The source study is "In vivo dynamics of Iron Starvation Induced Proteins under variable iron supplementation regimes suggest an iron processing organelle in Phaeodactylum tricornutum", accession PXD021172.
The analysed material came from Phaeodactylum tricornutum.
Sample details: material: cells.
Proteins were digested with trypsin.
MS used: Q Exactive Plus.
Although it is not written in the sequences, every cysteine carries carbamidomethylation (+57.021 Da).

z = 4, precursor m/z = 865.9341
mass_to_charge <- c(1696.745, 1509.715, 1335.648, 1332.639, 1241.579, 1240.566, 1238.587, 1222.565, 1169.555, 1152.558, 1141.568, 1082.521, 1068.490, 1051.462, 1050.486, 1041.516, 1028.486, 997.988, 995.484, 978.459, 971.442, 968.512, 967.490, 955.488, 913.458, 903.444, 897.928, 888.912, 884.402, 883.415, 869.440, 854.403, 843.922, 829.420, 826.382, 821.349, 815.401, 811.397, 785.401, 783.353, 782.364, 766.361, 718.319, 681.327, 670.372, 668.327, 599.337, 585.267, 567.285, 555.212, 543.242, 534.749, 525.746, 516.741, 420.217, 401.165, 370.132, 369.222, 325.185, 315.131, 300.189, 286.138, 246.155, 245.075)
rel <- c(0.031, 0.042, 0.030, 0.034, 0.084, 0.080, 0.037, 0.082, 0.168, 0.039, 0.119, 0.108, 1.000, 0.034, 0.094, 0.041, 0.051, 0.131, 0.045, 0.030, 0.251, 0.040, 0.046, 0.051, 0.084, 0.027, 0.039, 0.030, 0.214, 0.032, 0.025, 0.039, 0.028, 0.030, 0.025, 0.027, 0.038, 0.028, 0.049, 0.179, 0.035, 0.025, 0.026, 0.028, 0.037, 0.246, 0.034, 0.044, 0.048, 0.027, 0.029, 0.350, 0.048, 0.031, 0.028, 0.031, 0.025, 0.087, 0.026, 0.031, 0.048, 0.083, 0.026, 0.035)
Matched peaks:
y2 246.16
y4 420.22
y5 567.29
y6 668.33
y8 884.40
y9 971.44
y10 1068.49
y10²⁺ 534.75
y11 1169.56
y11²⁺ 585.27
y12 1240.57
b3 300.19
b7 783.35
b8 854.40
b9 967.49
b10 1082.52
b14 1509.72
b18²⁺ 997.99
y10-H2O 1050.49
y10-NH3 1051.46
y10-H2O²⁺ 525.75
y12-H2O 1222.57
y13-H2O 1335.65
y17-H2O²⁺ 903.44
y23-H2O²⁺ 1238.59
internal ED 245.08
internal TPS 286.14
internal DQA 315.13
internal TDH[Oxidation] 370.13
internal PSTD 401.17
y12 isotope 1241.58
ID: TVVTDH[Oxidation]NAIDLDQAKIEDLLATPSTDTFSSAR
Confidence in the match: likely, 70%
Other contenders: none in contention